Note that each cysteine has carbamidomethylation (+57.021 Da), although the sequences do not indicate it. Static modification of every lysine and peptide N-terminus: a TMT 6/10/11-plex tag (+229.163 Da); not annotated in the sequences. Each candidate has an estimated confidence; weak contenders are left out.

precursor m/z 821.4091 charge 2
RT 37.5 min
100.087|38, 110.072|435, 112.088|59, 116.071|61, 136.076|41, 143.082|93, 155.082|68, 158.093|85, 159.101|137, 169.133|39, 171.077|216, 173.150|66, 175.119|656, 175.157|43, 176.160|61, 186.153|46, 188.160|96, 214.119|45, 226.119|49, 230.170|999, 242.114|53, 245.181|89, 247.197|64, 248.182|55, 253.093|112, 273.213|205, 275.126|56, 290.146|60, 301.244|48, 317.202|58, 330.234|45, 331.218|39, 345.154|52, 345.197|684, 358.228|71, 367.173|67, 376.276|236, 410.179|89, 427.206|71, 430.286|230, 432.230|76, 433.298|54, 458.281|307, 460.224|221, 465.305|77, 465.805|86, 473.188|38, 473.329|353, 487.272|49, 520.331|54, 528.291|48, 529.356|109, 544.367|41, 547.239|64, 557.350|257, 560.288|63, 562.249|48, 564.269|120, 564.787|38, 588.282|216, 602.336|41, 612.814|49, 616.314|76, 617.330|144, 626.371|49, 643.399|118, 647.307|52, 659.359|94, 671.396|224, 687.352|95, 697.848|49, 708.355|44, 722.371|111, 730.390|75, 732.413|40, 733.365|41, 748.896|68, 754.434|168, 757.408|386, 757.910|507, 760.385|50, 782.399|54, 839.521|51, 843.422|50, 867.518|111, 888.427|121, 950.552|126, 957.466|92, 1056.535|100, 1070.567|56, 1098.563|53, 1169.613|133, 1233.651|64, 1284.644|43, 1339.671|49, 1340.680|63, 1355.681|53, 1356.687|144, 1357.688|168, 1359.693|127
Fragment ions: 110.072 -> imm(H), 112.088 -> imm(R-NH3), 158.093 -> y1-NH3, 175.119 -> y1, 230.170 -> whole tag, 290.146 -> y2, 317.202 -> a1, 345.197 -> b1, 410.179 -> y3-NH3, 427.206 -> y3, 430.286 -> a2, 458.281 -> b2, 529.356 -> a3, 547.239 -> y4-NH3, 557.350 -> b3, 564.269 -> y4, 643.399 -> a4, 671.396 -> b4, 754.434 -> b5-CH4SO, 760.385 -> y6-CH4SO, 867.518 -> b6-CH4SO
Proposed sequence: DIVNM[Oxidation]LM[Oxidation]HHDR
Conf.: confident, 99%
Formula: C65[13C]4H113N20[15N]O21S2 | Precursor mass error: +4.3 ppm | Explained intensity: 41% | Bond coverage: 8 of 10 | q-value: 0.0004 | Order not shown by the fragments: M5-M7

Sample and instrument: Sample species: Mus musculus. Experimental condition: material: skeletal muscle. Protease for the digest: trypsin. The spectra were recorded on Q Exactive HF.